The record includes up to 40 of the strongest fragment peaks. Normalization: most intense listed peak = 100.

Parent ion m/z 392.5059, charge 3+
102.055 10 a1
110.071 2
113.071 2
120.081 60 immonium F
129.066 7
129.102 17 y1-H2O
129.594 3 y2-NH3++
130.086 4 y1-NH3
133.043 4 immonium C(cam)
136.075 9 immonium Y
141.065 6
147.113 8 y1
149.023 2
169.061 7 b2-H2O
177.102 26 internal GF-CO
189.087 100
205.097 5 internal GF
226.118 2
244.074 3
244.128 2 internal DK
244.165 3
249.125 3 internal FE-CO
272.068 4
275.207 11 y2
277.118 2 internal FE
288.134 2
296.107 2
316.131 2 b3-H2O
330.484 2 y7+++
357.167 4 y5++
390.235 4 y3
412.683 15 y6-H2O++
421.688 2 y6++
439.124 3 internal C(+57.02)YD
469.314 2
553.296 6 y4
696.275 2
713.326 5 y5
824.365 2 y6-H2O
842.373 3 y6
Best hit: EGFEC(+57.02)YDKK
Confidence: 99%
Mods: carbamidomethylation on C5 | Elemental formula: C51H74N12O18S | Calculated mass: 1174.4965 Da | Error: -0.5 ppm | Matched intensity: 61% | Backbone bonds with an ion: 7 of 8 | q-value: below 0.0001 | Measured neutral mass: 1174.496 Da

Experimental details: Protein cleavage by trypsin. Measured on Orbitrap Exploris 480.